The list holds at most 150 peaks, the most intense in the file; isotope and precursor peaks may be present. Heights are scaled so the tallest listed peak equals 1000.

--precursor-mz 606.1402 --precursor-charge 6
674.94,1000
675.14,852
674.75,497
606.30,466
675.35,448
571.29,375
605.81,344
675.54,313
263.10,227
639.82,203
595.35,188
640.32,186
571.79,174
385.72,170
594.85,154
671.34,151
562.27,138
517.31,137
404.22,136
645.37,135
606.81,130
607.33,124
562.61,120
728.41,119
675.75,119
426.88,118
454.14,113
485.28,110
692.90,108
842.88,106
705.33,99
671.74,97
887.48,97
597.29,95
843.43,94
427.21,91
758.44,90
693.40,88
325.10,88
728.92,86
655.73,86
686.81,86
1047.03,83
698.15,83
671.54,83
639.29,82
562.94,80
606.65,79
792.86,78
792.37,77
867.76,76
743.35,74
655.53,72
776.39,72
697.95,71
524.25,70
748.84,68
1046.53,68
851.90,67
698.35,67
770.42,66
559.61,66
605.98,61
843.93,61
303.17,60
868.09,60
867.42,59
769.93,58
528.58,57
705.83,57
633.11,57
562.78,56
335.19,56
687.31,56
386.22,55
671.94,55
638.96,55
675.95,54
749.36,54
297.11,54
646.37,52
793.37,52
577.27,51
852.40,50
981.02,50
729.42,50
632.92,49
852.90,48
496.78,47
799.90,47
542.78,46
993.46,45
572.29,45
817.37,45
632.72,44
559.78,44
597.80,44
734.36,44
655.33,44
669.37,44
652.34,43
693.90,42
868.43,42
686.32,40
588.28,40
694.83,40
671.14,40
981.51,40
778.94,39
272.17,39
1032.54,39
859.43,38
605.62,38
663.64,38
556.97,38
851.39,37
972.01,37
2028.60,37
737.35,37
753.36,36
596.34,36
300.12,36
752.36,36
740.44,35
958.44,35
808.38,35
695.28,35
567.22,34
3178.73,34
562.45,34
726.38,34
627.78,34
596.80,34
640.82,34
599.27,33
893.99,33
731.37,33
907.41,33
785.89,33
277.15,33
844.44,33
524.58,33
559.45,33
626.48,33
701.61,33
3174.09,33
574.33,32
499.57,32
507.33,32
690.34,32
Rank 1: FDPLLRDSPGRPVPVATETSSMHGANETPSGRPR, 0.90
PTMs: none; Theoretical neutral mass: 3630.7961 Da; Mass error: +0.4 ppm; Explained intensity: 22%; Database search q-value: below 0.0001; From protein: Transforming acidic coiled-coil-containing protein 3 (TACC3, Q9Y6A5); Position in protein: 563-596; Protein's organism: Homo sapiens; Residues the ladder does not order: F1-D2, P3-V15, A25-E27, P29-R32, P33-R34
Peak annotations: 272.17 is y2, 669.37 is y6, 335.19 is y6 2+, 770.42 is y7, 385.72 is y7 2+, 542.78 is y10 2+, 571.29 is y11 2+, 639.82 is y12 2+, 426.88 is y12 3+, 705.33 is y13 2+, 748.84 is y14 2+, 499.57 is y14 3+, 792.37 is y15 2+, 528.58 is y15 3+, 842.88 is y16 2+, 562.27 is y16 3+, 907.41 is y17 2+, 638.96 is y18 3+, 993.46 is y19 2+, 263.10 is b2, 652.34 is y6-NH3, 562.78 is y11-NH3 2+, 300.12 is int(DSP), 595.35 is int(PLLRD), 386.22 is y7 2+ isotope, 427.21 is y12 3+ isotope, 571.79 is y11 2+ isotope, 572.29 is y11 2+ 2nd isotope, 639.29 is y18 3+ isotope, 640.32 is y12 2+ isotope, 640.82 is y12 2+ 2nd isotope, 705.83 is y13 2+ isotope

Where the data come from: The specimen is from Homo sapiens. The sample: strain: HEK293; material: cell lysate; extract: GFP-Trap affinity pull-down. The sample was digested using trypsin. Note that the data were acquired on Q Exactive HF-X with HCD fragmentation.